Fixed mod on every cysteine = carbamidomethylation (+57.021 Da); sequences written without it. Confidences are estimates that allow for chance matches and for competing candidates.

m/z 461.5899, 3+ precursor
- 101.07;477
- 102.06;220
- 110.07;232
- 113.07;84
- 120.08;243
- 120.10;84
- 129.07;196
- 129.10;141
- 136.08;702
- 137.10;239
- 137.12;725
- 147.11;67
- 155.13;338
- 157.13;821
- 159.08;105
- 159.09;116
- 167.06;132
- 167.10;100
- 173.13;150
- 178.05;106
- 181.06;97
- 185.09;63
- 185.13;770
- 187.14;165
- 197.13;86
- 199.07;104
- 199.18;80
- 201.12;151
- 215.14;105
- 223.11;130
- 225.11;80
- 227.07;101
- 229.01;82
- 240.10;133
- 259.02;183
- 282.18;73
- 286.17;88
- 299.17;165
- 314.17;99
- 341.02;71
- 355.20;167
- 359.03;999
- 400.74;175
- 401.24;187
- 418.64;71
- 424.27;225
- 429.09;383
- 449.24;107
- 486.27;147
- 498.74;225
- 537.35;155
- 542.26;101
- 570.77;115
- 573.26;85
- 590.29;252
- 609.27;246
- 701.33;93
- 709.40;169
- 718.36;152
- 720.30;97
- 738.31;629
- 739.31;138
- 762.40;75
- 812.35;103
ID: K(+8.01)STVLQQQYNR(+10.01) - high, 99%
Mods: a heavy SILAC label on K1 and a heavy SILAC label on R11 | Elemental formula: C46[13C]12H97N13[15N]6O19 | Theoretical neutral mass: 1381.7433 Da | Error: +3.3 ppm | Share of listed intensity explained: 24% | Bonds covered: 6 of 10 | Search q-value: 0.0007 | Protein: Talin-1 (TLN1, Q9Y490) | Position in protein: 428-438 | Residues the ladder does not order: K1-V4, Q8-Y9
Fragment annotation: 185.13 [y1] | 299.17 [y2] | 590.29 [y4] | 718.36 [y5] | 424.27 [b4] | 537.35 [b5] | 223.11 [y3-17^2] | 573.26 [y4-17] | 701.33 [y5-17] | 101.07 [imm(Q)] | 136.08 [imm(Y)]

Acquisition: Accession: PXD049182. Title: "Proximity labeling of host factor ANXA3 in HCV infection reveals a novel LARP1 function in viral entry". Proteolysis was carried out with trypsin. The instrument in this experiment was Q Exactive; ions were fragmented by HCD.